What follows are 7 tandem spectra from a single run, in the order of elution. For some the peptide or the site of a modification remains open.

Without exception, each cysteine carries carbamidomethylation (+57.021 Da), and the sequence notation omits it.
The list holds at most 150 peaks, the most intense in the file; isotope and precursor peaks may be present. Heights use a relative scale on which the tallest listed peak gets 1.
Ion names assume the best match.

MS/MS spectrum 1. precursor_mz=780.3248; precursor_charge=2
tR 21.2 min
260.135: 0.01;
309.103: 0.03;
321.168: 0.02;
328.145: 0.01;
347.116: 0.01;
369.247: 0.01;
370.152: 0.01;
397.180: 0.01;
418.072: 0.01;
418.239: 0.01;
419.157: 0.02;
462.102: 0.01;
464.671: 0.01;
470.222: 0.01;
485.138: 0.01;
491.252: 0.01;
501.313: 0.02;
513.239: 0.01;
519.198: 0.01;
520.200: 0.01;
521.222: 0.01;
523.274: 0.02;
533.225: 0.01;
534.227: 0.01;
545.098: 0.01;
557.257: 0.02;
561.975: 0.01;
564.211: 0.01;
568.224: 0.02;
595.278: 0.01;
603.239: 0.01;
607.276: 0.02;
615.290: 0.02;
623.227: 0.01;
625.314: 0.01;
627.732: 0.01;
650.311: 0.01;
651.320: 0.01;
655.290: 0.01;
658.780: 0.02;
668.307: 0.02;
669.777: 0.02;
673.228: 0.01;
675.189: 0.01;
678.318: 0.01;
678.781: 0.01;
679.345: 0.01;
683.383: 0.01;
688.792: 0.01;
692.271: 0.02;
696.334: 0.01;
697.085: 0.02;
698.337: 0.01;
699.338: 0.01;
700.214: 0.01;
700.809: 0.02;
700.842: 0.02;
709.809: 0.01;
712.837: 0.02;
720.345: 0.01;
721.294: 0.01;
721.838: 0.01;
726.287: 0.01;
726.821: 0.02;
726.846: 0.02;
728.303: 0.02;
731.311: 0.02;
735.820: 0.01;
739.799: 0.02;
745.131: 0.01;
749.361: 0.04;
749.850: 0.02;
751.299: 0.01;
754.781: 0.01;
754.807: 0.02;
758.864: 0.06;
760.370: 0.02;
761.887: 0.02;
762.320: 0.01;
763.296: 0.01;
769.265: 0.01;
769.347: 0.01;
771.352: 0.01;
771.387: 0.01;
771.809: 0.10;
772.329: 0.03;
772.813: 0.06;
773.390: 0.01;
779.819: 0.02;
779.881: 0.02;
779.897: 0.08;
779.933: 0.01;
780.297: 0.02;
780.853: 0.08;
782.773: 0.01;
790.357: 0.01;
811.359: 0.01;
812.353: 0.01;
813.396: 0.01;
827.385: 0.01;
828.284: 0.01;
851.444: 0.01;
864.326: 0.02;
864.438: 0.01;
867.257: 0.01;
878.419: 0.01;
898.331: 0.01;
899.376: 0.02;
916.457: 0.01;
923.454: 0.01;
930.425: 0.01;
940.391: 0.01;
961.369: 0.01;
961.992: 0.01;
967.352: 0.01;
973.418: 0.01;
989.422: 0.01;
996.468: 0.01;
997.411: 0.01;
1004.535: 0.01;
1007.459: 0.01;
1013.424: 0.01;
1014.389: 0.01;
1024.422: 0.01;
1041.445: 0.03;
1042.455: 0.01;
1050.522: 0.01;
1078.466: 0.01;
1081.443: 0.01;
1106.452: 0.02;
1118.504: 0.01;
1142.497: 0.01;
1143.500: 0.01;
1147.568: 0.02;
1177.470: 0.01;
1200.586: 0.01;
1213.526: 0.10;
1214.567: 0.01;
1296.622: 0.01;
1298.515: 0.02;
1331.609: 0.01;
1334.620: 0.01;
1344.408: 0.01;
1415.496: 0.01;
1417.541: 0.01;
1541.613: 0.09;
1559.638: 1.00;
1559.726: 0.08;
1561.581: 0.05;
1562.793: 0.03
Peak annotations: 1559.638 precursor, 1213.526 y10, 771.809 precursor-NH3++, 1041.445 y8, 607.276 y10++, 1298.515 b10, 864.326 b7, 678.781 y11-NH3++, 397.180 y6-H2O++, 347.116 b2, 519.198 b4, 811.359 y6, 1042.455 y8 M+1, 696.334 y5, 418.239 y3, 678.318 y5-H2O, 521.222 y8++, 1024.422 y8-NH3, 1143.500 y9 M+1, 940.391 y7, 1142.497 y9
First choice: WCATTEDYDRDK [very likely]
Mods: only the fixed ones; Elemental formula: C65H94N18O25S; Intensity explained: 41%

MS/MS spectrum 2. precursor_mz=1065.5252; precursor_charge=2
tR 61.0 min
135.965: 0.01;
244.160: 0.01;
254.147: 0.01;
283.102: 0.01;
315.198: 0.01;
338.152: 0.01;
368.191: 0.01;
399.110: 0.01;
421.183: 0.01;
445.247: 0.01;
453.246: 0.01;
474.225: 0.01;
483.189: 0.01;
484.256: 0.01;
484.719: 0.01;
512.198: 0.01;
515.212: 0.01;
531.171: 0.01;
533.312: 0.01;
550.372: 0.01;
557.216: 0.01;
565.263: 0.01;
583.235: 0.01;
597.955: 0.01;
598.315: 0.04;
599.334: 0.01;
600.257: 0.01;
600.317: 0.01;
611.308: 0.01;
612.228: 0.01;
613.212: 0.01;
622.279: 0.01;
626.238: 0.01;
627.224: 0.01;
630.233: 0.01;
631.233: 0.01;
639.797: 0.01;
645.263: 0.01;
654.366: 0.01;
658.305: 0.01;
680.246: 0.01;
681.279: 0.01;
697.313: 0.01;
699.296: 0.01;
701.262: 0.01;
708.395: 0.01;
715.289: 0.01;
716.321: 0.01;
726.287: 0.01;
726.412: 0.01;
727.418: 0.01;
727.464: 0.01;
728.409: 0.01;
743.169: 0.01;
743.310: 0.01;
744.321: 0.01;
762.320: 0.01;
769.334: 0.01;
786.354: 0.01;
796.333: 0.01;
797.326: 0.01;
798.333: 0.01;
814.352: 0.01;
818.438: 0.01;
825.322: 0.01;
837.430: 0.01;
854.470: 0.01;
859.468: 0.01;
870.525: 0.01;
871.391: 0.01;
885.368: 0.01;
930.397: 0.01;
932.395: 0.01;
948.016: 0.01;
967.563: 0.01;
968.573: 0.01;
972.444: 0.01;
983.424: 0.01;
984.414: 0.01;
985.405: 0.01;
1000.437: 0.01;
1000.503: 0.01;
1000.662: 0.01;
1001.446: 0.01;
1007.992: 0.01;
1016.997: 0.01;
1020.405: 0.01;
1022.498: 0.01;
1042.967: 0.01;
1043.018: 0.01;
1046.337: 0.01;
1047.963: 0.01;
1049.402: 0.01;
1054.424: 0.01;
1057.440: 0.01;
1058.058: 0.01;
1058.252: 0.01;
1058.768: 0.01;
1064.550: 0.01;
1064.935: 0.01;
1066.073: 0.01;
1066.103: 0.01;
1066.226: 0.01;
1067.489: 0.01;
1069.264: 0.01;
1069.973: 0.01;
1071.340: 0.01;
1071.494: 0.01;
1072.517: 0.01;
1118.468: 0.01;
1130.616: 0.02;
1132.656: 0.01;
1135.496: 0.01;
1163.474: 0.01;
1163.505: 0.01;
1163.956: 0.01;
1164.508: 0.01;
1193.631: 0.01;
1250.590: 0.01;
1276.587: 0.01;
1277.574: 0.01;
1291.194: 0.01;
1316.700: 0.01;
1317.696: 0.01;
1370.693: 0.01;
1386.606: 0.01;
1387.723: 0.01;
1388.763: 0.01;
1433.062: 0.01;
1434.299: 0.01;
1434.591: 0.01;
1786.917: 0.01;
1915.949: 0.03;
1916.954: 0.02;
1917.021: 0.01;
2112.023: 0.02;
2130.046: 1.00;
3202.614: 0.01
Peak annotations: 2130.046 precursor, 598.315 y6, 1915.949 y17, 1916.954 y17 M+1, 1130.616 y10, 726.412 y7, 630.233 b6, 1000.437 b9, 1786.917 y16, 814.352 b8, 631.233 b6 M+1, 854.470 y8, 967.563 y9, 968.573 y9 M+1, 1387.723 y12, 797.326 b8-NH3, 1317.696 y11 M+1, 1316.700 y11, 1164.508 b10 M+1, 837.430 y8-NH3, 1370.693 y12-NH3, 708.395 y7-H2O, 315.198 y3, 1386.606 b12-H2O, 612.228 b6-H2O, 1276.587 b11, 1163.505 b10, 972.444 a9, 515.212 b5, 1001.446 b9 M+1, 613.212 b6-NH3, 743.310 b7, 983.424 b9-NH3, 726.287 b7-NH3, 244.160 y2, 1135.496 a10, 798.333 b8-NH3 M+1, 796.333 b8-H2O, 727.418 y7 M+1
First choice: VDEGNDLAWYLQKPGEAPK [very likely]
Mods: none; Elemental formula: C96H144N24O31; Intensity explained: 81%

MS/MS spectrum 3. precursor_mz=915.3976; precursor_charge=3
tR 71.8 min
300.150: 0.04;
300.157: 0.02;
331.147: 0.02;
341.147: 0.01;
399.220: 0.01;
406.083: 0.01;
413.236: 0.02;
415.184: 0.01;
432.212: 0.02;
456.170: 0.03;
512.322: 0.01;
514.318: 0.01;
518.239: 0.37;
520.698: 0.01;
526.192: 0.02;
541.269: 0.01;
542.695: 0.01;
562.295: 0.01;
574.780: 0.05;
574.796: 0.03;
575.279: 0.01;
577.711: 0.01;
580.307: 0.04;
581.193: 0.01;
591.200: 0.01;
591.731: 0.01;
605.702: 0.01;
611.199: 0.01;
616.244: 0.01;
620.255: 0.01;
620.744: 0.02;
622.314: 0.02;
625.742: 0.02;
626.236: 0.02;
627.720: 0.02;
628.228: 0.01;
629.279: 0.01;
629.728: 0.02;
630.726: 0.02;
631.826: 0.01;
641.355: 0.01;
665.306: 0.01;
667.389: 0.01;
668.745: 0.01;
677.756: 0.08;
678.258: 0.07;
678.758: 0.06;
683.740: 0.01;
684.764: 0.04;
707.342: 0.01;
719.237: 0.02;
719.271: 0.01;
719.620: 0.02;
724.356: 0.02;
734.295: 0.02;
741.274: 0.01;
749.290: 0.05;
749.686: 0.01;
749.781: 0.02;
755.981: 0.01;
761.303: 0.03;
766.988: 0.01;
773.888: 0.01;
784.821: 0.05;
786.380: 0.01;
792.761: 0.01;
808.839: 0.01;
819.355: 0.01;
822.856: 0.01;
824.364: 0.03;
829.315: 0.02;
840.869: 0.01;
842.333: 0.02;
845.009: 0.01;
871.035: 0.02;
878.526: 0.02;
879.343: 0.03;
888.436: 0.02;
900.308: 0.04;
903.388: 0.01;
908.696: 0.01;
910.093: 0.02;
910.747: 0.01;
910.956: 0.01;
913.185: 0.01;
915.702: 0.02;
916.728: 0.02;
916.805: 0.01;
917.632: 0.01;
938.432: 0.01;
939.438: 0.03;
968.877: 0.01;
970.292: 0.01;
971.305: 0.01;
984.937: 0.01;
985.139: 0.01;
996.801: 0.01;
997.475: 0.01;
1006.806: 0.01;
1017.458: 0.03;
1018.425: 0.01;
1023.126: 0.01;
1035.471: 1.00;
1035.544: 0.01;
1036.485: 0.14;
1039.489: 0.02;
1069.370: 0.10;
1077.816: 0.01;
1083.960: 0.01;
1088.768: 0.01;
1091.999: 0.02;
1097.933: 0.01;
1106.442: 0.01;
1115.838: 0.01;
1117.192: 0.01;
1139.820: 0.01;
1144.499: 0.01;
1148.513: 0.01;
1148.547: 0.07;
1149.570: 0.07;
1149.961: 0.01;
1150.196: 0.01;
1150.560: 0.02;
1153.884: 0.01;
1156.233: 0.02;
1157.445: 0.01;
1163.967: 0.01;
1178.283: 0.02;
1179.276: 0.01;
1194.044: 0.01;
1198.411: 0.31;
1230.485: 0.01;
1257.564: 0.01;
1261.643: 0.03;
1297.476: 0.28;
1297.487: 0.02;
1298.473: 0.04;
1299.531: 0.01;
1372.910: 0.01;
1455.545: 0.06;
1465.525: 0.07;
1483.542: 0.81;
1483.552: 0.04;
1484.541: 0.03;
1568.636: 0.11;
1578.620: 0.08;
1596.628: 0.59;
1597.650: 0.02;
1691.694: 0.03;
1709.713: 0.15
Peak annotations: 1035.471 y9, 1483.542 b13, 1596.628 b14, 518.239 y9++, 1297.476 b11, 1709.713 b15, 1568.636 a14, 1069.370 b9, 1578.620 b14-H2O, 677.756 b12++, 1465.525 b13-H2O, 678.258 b12++ M+1, 1148.547 y10, 678.758 b12++ M+2, 1455.545 a13, 574.780 y10++, 580.307 y5, 1298.473 b11 M+1, 1484.541 b13 M+1, 1017.458 y9-H2O, 1691.694 b15-H2O, 456.170 PNED internal, 1261.643 y11, 724.356 y13++, 300.157 LGE internal, 413.236 LGEL internal, 622.314 y11-H2O++, 415.184 DLGE internal, 1299.531 b23++, 562.295 y5-H2O, 611.199 b5, 575.279 y10++ M+1, 668.745 b12-H2O++, 341.147 PNE internal, 970.292 b8
First choice: NDEDHDEDVDLGELLPNEDGTFQK [very likely]
Mods: none; Elemental formula: C114H170N30O49; Intensity explained: 65%

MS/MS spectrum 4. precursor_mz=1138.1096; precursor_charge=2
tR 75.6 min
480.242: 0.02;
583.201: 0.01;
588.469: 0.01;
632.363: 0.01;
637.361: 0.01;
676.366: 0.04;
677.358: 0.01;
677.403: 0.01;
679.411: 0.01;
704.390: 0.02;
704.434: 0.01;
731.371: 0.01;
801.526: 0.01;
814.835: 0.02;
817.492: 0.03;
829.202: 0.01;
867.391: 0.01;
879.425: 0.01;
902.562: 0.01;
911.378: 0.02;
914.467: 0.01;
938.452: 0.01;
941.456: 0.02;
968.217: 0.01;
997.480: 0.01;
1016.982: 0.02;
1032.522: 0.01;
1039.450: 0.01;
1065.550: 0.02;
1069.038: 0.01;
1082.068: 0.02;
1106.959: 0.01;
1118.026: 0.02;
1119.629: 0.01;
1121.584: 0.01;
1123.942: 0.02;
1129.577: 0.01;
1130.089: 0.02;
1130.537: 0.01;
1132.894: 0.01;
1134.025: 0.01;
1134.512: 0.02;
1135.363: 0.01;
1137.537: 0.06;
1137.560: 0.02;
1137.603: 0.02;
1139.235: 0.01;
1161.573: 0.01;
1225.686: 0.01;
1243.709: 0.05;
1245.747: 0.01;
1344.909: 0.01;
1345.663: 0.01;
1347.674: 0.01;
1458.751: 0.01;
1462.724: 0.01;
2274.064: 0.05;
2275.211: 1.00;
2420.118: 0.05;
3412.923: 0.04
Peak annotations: 2275.211 precursor, 1243.709 b11, 676.366 y6, 817.492 b7, 704.390 b6, 480.242 y4, 1458.751 y13, 1345.663 y12, 1225.686 b11-H2O, 1032.522 y9
First choice: LGKYELLINAQPMQPVADFK [very likely]
Mods: none; Elemental formula: C105H167N25O29S; Intensity explained: 63%

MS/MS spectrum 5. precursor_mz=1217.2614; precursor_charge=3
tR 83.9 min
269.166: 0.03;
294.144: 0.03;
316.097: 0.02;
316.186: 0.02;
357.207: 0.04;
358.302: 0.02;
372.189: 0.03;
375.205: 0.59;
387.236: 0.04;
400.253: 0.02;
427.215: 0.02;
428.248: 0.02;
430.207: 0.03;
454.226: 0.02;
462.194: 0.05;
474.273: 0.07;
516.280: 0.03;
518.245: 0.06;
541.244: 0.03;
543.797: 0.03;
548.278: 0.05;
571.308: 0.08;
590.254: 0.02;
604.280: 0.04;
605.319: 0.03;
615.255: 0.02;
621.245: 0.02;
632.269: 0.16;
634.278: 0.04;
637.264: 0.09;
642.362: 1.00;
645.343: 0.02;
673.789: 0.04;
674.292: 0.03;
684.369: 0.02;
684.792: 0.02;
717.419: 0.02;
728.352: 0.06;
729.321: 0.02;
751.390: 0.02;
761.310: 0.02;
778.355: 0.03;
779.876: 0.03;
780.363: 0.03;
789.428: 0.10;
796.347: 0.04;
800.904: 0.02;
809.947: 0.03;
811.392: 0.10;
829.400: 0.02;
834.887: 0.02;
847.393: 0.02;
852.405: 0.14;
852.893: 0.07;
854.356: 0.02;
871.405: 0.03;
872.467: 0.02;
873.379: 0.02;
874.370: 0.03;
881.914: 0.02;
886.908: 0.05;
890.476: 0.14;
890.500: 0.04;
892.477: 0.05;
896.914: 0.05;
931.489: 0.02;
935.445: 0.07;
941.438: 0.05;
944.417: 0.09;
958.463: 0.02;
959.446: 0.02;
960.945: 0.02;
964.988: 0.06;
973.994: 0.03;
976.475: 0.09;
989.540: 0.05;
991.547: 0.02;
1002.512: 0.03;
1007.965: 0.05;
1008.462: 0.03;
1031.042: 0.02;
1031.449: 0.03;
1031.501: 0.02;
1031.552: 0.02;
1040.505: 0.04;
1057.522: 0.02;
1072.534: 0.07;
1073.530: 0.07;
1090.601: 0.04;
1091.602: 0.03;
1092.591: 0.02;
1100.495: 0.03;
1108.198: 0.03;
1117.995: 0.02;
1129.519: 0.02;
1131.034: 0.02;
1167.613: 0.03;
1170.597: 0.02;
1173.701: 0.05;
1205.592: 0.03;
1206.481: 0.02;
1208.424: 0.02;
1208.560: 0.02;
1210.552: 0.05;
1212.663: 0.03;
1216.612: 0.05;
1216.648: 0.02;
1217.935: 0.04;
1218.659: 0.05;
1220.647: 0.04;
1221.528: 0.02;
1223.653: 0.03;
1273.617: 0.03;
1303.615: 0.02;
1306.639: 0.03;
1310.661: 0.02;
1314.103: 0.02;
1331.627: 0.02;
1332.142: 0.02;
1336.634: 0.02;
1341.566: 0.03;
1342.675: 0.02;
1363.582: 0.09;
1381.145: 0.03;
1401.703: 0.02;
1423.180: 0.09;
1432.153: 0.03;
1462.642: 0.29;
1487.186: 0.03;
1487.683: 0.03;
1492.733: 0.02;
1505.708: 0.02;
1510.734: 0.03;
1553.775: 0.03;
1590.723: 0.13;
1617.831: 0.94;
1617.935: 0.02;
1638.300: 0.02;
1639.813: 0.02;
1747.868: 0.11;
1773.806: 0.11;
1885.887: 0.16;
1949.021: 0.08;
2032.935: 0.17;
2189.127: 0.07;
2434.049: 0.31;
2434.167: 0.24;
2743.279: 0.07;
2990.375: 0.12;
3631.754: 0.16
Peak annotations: 642.362 y6, 1617.831 y15, 375.205 y3, 1462.642 b16, 2032.935 b21, 1885.887 b20-H2O, 632.269 b6, 890.476 y8, 1590.723 b17, 2990.375 b30-H2O, 1773.806 b19-NH3, 789.428 y7, 1363.582 b15, 944.417 b10, 2743.279 b28-NH3, 474.273 y4, 964.988 y18-H2O++, 989.540 y9, 1090.601 y10, 1091.602 y10 M+1, 973.994 y18++, 1031.449 b11, 800.904 y15-NH3++, 873.379 b9, 427.215 SLEP internal, 1170.597 y22-H2O++, 872.467 y8-H2O, 428.248 VQIS internal, 729.321 b7
First choice: VDGLCSPGSASSSSAVQISLEPQSSQTVTFPAVPMK [very likely]
Mods: only the fixed ones; Elemental formula: C155H253N41O56S2; Intensity explained: 48%

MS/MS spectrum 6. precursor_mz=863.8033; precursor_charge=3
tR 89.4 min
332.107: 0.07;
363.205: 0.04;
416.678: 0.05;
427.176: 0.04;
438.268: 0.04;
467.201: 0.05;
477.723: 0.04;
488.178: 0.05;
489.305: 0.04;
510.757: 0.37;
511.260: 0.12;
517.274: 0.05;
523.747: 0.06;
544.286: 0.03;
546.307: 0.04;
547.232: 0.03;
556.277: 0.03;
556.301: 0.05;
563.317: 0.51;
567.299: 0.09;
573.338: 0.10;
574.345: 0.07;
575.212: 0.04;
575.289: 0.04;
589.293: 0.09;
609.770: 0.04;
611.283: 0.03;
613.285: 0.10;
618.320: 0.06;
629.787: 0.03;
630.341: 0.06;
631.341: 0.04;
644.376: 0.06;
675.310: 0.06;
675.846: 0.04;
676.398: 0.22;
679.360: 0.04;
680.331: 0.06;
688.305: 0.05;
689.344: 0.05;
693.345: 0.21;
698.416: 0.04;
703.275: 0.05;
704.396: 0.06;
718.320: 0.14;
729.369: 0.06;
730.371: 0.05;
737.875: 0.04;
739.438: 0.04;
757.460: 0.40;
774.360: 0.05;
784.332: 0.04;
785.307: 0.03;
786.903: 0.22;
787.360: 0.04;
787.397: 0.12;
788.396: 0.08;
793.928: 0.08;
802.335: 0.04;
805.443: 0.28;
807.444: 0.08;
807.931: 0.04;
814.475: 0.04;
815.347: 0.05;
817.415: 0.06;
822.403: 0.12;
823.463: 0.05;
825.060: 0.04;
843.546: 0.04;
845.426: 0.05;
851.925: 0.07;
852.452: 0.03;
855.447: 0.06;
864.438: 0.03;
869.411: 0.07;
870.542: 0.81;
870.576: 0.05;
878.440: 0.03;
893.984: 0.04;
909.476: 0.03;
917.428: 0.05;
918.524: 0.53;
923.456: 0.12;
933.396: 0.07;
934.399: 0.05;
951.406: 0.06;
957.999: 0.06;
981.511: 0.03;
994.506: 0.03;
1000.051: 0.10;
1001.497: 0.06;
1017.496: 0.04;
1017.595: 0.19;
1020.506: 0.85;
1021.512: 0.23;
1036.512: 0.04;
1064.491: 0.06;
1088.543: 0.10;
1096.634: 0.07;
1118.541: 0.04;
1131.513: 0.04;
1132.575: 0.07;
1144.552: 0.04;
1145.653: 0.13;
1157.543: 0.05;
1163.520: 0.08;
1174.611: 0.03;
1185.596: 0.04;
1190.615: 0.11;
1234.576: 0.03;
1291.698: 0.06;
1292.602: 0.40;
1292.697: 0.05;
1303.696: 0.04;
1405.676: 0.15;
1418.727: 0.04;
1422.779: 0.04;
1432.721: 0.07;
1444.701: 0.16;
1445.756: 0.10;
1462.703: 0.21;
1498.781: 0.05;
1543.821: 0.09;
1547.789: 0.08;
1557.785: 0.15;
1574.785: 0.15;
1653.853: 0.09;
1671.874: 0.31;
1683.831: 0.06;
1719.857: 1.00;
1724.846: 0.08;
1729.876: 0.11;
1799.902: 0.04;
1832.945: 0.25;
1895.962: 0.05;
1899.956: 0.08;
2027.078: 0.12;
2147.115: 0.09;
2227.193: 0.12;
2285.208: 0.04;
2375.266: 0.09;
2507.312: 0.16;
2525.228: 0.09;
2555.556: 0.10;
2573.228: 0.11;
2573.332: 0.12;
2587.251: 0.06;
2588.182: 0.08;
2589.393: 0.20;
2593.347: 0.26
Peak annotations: 1719.857 y15, 870.542 b8, 918.524 y8, 563.317 y5, 757.460 b7, 1671.874 b15, 805.443 y7, 1832.945 y16, 786.903 b14++, 676.398 y6, 2589.393 precursor, 1017.595 y9, 1145.653 y10, 2227.193 y20, 787.397 b14++ M+1, 2027.078 b18, 573.338 b5, 1653.853 b15-H2O, 1096.634 b10, 851.925 y15-NH3++, 574.345 b5 M+1, 644.376 b6, 488.178 PEM[Oxidation]N internal, 363.205 b3, 575.212 PEM[Oxidation]NS internal, 739.438 b7-H2O, 679.360 b12++
First choice: SKFPLALIPEM[Oxidation]NSQVLELPYVGK [near certain]
Mods: oxidation on M11; Elemental formula: C120H193N27O34S; Intensity explained: 38%

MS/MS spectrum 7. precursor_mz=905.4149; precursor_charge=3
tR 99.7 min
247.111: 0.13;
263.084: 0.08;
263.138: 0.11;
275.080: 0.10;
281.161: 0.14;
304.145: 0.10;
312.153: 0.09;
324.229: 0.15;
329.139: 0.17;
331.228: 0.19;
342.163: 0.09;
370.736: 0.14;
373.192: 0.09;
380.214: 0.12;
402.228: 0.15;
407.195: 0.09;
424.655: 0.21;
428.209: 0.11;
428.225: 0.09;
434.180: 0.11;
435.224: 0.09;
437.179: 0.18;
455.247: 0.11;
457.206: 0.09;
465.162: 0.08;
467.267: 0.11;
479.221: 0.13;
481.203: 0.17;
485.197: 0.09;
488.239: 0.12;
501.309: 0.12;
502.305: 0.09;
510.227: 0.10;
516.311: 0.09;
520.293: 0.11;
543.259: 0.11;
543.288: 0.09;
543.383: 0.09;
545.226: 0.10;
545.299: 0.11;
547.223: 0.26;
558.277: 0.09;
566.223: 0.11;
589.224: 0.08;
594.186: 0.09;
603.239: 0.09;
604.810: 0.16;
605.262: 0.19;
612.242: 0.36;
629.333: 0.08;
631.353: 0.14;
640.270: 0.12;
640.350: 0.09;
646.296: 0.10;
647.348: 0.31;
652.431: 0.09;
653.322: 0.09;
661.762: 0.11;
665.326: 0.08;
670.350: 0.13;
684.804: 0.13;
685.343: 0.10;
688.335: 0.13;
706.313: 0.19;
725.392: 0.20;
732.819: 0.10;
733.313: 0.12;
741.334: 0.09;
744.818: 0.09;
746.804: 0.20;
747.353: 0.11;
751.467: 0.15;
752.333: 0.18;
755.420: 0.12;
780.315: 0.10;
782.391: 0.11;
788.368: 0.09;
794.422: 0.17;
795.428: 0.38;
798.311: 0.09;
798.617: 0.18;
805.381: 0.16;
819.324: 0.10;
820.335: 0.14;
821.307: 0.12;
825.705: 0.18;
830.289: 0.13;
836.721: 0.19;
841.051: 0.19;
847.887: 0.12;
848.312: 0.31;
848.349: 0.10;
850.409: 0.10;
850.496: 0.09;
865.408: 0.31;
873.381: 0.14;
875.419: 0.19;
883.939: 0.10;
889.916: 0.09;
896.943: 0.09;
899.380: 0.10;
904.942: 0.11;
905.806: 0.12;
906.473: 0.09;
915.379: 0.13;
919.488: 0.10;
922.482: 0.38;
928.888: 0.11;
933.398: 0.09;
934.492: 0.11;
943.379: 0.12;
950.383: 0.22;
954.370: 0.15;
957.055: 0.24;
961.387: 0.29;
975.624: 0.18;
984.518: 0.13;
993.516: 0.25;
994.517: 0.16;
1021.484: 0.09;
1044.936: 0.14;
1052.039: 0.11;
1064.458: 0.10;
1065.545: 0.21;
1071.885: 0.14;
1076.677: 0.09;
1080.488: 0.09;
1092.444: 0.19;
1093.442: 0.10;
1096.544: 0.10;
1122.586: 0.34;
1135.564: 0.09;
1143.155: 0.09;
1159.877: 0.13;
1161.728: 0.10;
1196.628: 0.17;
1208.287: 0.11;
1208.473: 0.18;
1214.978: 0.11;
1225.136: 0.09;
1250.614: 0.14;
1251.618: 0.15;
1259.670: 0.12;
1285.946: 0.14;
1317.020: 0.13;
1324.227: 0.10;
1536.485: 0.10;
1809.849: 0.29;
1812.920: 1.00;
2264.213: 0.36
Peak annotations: 922.482 y8, 647.348 y6, 848.312 b7, 961.387 b8, 993.516 y9, 331.228 y3, 1092.444 b9, 794.422 y7, 994.517 y9 M+1, 1251.618 y11 M+1, 1250.614 y11, 830.289 b7-H2O, 688.335 y13-NH3++, 943.379 b8-H2O, 1093.442 b9 M+1, 516.311 y5, 933.398 a8
First choice: TM[Oxidation]EDP[Oxidation]QNLMMVAAEQAQFMANLAK [likely]; TM[Oxidation]EDPQNLM[Oxidation]MVAAEQAQFMANLAK [long shot]; TMEDPQNLM[Oxidation]M[Oxidation]VAAEQAQFMANLAK [long shot]
The peaks do not settle the modification site.
From protein: Catechol O-methyltransferase domain-containing protein 1 (LOC113057174, A0A6P6L6G7)

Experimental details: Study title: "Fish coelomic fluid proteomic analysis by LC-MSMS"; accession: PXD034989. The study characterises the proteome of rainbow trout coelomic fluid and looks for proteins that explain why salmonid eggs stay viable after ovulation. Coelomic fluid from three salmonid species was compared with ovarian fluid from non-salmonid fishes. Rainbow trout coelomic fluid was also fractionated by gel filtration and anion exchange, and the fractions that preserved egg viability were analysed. Proteins were cut into peptides with trypsin. Recorded on timsTOF Pro.